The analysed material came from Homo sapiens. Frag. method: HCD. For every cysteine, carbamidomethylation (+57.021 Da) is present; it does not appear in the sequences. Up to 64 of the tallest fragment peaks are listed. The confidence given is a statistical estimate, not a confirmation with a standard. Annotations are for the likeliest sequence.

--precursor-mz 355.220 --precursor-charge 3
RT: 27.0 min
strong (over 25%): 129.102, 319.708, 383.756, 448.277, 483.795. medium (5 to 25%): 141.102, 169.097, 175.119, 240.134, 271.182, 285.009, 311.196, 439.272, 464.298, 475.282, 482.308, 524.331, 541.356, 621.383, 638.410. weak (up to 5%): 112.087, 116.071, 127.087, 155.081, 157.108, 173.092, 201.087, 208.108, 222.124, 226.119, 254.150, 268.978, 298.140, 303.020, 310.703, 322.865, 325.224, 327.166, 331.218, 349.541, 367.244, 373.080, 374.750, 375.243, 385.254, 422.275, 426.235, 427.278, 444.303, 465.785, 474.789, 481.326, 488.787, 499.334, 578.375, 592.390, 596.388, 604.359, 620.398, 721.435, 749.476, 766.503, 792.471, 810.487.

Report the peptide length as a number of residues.
9 residues long.

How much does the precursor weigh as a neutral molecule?
It is 1062.638 Da, since (m/z − 1.00728) × 3 gives that value.

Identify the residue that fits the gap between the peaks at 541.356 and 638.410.
That is a gap of 97.054, so it matches proline (P) (residue mass 97.053).

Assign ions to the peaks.
112.087 -> imm R-NH3, 141.102 -> a2, 157.108 -> y1-H2O, 169.097 -> b2, 173.092 -> int AE-CO, 175.119 -> y1, 201.087 -> int AE, 271.182 -> y4(2+), 298.140 -> b3, 311.196 -> y5-NH3(2+), 319.708 -> y5(2+), 322.865 -> y8(3+), 331.218 -> y2, 349.541 -> precursor-NH3(3+), 367.244 -> int PLR, 375.243 -> y6-NH3(2+), 383.756 -> y6(2+), 426.235 -> b4, 427.278 -> y3-NH3, 439.272 -> y7-H2O(2+), 444.303 -> y3, 448.277 -> y7(2+), 464.298 -> int PPLR, 474.789 -> y8-H2O(2+), 475.282 -> y8-NH3(2+), 483.795 -> y8(2+), 524.331 -> y4-NH3, 541.356 -> y4, 621.383 -> y5-NH3, 638.410 -> y5, 749.476 -> y6-NH3, 766.503 -> y6

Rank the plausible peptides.
PAEKPPLRR
Confidence: probable, 90%